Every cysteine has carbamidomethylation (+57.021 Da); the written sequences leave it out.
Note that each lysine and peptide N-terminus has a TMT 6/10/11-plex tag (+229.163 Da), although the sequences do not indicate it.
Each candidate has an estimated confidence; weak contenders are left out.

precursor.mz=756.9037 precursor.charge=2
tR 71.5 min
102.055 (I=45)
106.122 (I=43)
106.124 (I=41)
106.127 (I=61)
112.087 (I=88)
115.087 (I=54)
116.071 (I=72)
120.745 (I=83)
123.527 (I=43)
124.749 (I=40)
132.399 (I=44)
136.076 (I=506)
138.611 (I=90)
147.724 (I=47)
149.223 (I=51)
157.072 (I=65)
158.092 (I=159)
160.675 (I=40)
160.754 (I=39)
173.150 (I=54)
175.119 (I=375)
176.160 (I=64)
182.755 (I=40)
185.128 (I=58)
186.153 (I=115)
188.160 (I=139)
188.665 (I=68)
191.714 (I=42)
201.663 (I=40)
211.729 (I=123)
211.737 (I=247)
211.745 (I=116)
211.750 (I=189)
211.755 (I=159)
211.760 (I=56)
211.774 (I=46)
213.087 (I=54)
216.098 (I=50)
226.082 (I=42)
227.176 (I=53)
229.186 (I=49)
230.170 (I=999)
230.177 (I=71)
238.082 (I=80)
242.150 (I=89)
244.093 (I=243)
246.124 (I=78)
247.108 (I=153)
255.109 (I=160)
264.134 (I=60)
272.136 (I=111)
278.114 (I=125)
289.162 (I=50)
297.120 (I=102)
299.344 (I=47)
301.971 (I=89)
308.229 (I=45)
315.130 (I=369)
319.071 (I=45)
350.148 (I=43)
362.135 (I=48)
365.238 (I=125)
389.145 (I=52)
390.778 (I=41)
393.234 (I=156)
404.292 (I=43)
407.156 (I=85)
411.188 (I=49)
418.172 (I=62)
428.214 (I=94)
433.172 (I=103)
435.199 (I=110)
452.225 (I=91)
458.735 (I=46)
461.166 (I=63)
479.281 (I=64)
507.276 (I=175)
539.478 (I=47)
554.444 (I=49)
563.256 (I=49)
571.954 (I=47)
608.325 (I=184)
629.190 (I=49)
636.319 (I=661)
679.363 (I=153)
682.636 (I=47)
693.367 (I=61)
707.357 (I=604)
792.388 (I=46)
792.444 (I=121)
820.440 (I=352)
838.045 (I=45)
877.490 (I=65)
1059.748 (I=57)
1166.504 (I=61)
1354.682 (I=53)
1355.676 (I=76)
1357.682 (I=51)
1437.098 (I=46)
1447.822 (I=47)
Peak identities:
y1 175.119
y2 289.162
y3 452.225
y5 693.367
y7 877.490
b1 393.234
b2 507.276
b3 636.319
b4 707.357
b5 820.440
y1-17 158.092
y2-17 272.136
y3-17 435.199
y4-17 563.256
a1 365.238
a2 479.281
a3 608.325
a4 679.363
a5 792.444
int(NEA-18) 297.120
int(NEA) 315.130
int(NEAL) 428.214
immonium E 102.055
immonium R-17 112.087
immonium Y 136.076
cleaved tag 230.170
First choice: YNEALLQYNR
Estimated confidence: 0.99
Calculated monoisotopic mass: 1511.7935 Da
Precursor mass error: -0.5 ppm
Backbone bonds with an ion: 8 of 9
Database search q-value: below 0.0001
Source protein: LD24721p (Sgt, Q9VJD4)
Order taken from the database: L6-Q7

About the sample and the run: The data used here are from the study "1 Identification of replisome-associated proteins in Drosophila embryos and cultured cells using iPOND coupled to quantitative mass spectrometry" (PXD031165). The origin of the sample is Drosophila melanogaster. Proteins were proteolysed with trypsin. The experiment used HCD for fragmentation.